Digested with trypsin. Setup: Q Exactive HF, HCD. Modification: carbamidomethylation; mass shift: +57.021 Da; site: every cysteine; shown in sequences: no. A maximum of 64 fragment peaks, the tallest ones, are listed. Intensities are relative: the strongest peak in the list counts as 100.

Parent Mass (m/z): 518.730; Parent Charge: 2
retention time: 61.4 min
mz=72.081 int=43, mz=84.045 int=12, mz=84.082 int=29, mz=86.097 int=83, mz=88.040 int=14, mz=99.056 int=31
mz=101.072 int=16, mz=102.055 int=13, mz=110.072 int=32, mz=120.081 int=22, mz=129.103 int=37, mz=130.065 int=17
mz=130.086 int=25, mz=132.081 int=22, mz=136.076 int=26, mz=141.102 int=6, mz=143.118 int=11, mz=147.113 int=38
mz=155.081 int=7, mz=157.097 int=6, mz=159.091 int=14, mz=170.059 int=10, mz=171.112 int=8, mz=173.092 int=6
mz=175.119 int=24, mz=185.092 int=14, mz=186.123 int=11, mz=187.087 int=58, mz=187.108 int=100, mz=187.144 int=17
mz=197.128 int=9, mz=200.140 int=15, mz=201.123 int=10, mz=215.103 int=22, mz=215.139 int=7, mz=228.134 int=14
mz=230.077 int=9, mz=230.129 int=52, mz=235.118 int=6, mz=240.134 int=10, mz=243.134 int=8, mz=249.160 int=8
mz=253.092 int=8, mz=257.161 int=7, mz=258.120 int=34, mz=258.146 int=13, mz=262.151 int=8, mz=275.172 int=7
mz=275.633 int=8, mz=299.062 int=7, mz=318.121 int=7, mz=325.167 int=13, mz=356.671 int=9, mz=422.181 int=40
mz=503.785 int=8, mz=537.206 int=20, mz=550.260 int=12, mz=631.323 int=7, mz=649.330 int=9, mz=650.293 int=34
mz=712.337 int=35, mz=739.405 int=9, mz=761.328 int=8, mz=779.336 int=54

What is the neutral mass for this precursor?
In daltons, 1035.445, from (m/z − 1.00728) × 2.

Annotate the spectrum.
* 175.119 = y(1)+
* 422.181 = y(3)+
* 537.206 = y(4)+
* 650.293 = y(5)+
* 779.336 = y(6)+
* 258.120 = b(2)+
* 318.121 = y(2)-NH3+
* 761.328 = y(6)-H2O+
* 230.129 = a(2)+
* 84.045 = imm(E-H2O)
* 86.097 = imm(L/I)
* 88.040 = imm(D)
* 102.055 = imm(E)
* 159.091 = imm(W)

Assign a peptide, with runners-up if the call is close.
1. AWELDSCR [99%]